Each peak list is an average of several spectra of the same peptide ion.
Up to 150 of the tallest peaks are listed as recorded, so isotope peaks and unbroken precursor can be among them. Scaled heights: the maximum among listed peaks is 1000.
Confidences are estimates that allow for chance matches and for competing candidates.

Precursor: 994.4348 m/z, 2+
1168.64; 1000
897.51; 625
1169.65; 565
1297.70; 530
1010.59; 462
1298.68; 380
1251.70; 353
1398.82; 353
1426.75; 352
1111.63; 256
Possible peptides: {"EGIDM(+15.99)EEGTLEIGMEYR": "90%"}
Modifications: oxidation on M5
Order not shown by the fragments: E1-M5, E11-R17
Annotation:
897.51: y7
1010.59: y8
1111.63: y9
1168.64: y10
1169.65: y10 isotope
1297.70: y11
1298.68: y11 isotope
1426.75: y12

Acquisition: The sample derives from Zea mays. Frag. method: HCD. Fragments were measured at unit resolution, so match them within 0.5 m/z.